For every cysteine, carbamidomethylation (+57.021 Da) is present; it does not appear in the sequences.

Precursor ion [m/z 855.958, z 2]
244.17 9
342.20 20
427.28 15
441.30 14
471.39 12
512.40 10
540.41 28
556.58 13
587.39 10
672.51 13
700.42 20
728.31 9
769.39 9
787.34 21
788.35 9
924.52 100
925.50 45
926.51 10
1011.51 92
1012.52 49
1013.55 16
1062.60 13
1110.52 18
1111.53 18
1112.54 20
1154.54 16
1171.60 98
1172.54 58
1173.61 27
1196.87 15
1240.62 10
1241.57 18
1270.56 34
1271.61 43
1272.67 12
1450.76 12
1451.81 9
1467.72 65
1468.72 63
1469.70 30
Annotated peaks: 244.17 y2, 342.20 b3, 441.30 b4, 471.39 y4, 512.40 a5, 540.41 b5, 672.51 a6, 700.42 b6, 769.39 b7-H2O, 787.34 b7, 788.35 b7 13C, 924.52 y8, 925.50 y8 13C, 1011.51 y9, 1012.52 y9 13C, 1110.52 b10-NH3, 1154.54 y10-NH3, 1171.60 y10, 1172.54 y10 13C, 1240.62 b11, 1270.56 y11, 1450.76 b13-NH3, 1451.81 b13-NH3 13C, 1467.72 b13, 1468.72 b13 13C
Best candidate: LLDVVCSPENLNIPK (confident)
Modifications: only the fixed ones; Chemical formula: C75H127N19O24S; Calculated monoisotopic mass: 1709.9022 Da; Explained intensity: 76%; Cleavages seen: 7 of 14; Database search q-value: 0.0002; Protein match: Amidinotransferase (TCDM_02841, V5B5E2); Taxon: Trypanosoma cruzi; Precursor neutral mass: 1709.901 Da; Residues whose order the peaks leave open: L1-D3, P8-L11, N12-I13, P14-K15

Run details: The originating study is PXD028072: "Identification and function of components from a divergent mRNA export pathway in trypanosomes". Derived from Trypanosoma cruzi Dm28c. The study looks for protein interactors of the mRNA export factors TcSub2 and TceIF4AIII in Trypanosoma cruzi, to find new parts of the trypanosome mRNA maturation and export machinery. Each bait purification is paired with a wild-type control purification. Affinity-purified proteins were run into 4–12% NuPAGE gel, silver-stained, excised and digested in-gel with trypsin; peptides were analysed by nano LC-MS/MS on C18 with an Orbitrap (data-dependent CID). Experimental condition: strain: Dm28c; genotype: wild type. The digest was prepared with trypsin. Instrument = LTQ Orbitrap XL ETD. Fragment tolerance: 0.5 m/z.